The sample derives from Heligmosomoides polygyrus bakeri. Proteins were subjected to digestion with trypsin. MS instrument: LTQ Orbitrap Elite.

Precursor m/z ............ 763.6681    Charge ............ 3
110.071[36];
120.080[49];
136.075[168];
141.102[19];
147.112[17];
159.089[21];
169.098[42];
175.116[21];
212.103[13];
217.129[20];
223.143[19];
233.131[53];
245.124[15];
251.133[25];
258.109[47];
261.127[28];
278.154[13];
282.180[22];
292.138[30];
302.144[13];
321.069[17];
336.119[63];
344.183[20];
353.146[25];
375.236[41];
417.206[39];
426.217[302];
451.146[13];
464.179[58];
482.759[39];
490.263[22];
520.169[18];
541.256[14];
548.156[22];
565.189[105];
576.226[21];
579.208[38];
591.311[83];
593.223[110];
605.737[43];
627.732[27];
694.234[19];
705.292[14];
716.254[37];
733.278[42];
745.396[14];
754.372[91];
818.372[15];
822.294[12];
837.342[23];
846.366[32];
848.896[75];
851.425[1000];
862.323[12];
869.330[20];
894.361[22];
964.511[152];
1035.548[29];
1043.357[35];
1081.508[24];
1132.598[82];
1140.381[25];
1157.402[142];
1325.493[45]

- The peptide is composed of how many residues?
  Its length is 20 residues.

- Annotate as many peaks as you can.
  y3 +VTR = 375.236 | y4 +D = 490.263 | y5 +T = 591.311 | y6 +Y = 754.372 | y7 +P = 851.425 | y7^2+ = 426.217 | y8 +L = 964.511 | y8^2+ = 482.759 | y9 +A = 1035.548 | y10 +P = 1132.598 | y15^2+ = 848.896 | b3 +DGY = 336.119 | b4 +Q = 464.179 | b5 +E = 593.223 | b7 +PF = 837.342 | b8 +G = 894.361 | b9 +C[Methylthio] = 1043.357 | b10 +N = 1157.402 | b12 +PA = 1325.493 | b10-NH3 = 1140.381 | int PA-CO = 141.102 | int PA = 169.098 | int NP = 212.103 | int QE = 258.109 | int PAL = 282.180 | int GC[Methylthio]N = 321.069 | int PFGC[Methylthio] = 451.146 | int PFGC[Methylthio]N = 565.189 | imm. F = 120.080 | imm. Y = 136.075

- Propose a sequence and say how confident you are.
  {"DGYQEPFGC[Methylthio]NPALPYTDVTR": "99%"}